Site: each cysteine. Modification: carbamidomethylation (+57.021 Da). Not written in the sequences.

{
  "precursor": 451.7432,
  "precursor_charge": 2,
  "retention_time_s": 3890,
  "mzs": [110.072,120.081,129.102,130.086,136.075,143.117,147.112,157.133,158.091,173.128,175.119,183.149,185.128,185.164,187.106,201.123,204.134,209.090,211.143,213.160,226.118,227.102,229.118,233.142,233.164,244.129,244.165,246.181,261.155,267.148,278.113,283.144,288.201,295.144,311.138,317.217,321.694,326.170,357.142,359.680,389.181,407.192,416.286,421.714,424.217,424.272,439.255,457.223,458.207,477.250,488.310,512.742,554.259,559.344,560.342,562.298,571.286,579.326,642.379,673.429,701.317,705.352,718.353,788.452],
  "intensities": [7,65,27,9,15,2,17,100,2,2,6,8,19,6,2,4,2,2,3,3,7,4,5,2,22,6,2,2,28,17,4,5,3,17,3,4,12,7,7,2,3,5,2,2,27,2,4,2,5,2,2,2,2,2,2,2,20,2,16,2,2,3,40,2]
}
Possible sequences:
- AIFFYNK (firm)
Modified residues: none; Molecular formula: C46H63N9O10; Mass error: +2.3 ppm; Intensity explained: 71%; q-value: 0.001
Interpreted peaks:
120.08 immonium F
129.10 y1-H2O
130.09 y1-NH3
136.08 immonium Y
147.11 y1
157.13 a2
185.13 b2
244.13 y2-NH3
261.16 y2
267.15 int. FF-CO
278.11 int. YN
283.14 int. FY-CO
295.14 int. FF
311.14 int. FY
359.68 y5^2+
407.19 y3-NH3
424.22 y3
458.21 int. FFY
554.26 y4-NH3
571.29 y4
718.35 y5

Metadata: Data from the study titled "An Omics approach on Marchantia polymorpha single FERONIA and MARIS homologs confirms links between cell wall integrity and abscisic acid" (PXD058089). The biological source of the sample is Marchantia polymorpha. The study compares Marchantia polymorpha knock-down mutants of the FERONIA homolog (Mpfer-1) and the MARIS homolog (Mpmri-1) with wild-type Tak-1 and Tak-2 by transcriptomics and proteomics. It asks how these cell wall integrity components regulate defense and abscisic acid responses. Recorded for this sample: run type: fraction series; material: thallus with rhizoids; pooled conditions: Tak-1, Tak-2, Mpfer-1, Mpmri-1; extract: strong cation exchange fractionation; fraction: SCX fraction 7. Digestion enzyme: trypsin. Which instrument and fragmentation? Q Exactive Plus and HCD.